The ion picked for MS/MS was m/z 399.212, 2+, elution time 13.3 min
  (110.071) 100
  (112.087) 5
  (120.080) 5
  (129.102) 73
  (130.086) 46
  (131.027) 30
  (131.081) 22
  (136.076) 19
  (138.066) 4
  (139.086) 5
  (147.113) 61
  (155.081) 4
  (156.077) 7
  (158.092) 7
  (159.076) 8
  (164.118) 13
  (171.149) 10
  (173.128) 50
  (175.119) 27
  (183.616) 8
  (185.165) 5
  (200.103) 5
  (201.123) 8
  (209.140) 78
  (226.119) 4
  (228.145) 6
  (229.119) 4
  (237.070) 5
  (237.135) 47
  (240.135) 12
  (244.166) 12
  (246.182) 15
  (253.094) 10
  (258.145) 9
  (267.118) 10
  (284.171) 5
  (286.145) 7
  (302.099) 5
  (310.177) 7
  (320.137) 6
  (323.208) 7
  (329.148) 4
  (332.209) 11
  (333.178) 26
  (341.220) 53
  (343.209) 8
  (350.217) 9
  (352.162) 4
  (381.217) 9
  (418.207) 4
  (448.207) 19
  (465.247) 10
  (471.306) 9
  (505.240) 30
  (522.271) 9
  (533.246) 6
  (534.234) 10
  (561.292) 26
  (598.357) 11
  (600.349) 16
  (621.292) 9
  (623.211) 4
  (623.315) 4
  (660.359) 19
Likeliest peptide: HVIDGEK (0.99)
PTMs: none
Calculated mass: 796.4079 Da
Explained intensity: 52%
Bond coverage: 6 of 6
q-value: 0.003
Protein match: Proliferation-associated protein 2G4 (PA2G4, Q9UQ80)
Residues: 193-199
Precursor neutral mass: 796.409 Da
Peptide ends: one end was not made by the enzyme
Order taken from the database: none
Annotation:
  (110.071) 100 <immonium H>
  (112.087) 5 <unknown>
  (120.080) 5 <unknown>
  (129.102) 73 <y1-H2O>
  (130.086) 46 <y1-NH3>
  (131.027) 30 <unknown>
  (131.081) 22 <unknown>
  (136.076) 19 <unknown>
  (138.066) 4 <unknown>
  (139.086) 5 <unknown>
  (147.113) 61 <y1>
  (155.081) 4 <unknown>
  (156.077) 7 <unknown>
  (158.092) 7 <unknown>
  (159.076) 8 <unknown>
  (164.118) 13 <unknown>
  (171.149) 10 <unknown>
  (173.128) 50 <unknown>
  (175.119) 27 <unknown>
  (183.616) 8 <unknown>
  (185.165) 5 <unknown>
  (200.103) 5 <unknown>
  (201.123) 8 <int. ID-CO>
  (209.140) 78 <a2>
  (226.119) 4 <unknown>
  (228.145) 6 <unknown>
  (229.119) 4 <int. ID>
  (237.070) 5 <unknown>
  (237.135) 47 <b2>
  (240.135) 12 <unknown>
  (244.166) 12 <unknown>
  (246.182) 15 <unknown>
  (253.094) 10 <unknown>
  (258.145) 9 <y2-H2O>
  (267.118) 10 <unknown>
  (284.171) 5 <unknown>
  (286.145) 7 <unknown>
  (302.099) 5 <int. DGE>
  (310.177) 7 <unknown>
  (320.137) 6 <unknown>
  (323.208) 7 <unknown>
  (329.148) 4 <unknown>
  (332.209) 11 <b3-H2O>
  (333.178) 26 <y3>
  (341.220) 53 <unknown>
  (343.209) 8 <unknown>
  (350.217) 9 <b3>
  (352.162) 4 <unknown>
  (381.217) 9 <unknown>
  (418.207) 4 <unknown>
  (448.207) 19 <y4>
  (465.247) 10 <b4>
  (471.306) 9 <unknown>
  (505.240) 30 <unknown>
  (522.271) 9 <b5>
  (533.246) 6 <unknown>
  (534.234) 10 <unknown>
  (561.292) 26 <y5>
  (598.357) 11 <unknown>
  (600.349) 16 <unknown>
  (621.292) 9 <unknown>
  (623.211) 4 <unknown>
  (623.315) 4 <unknown>
  (660.359) 19 <y6>

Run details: The sample derives from Homo sapiens. The protein sample was treated with trypsin for digestion. Instrument: Orbitrap Fusion Lumos, HCD.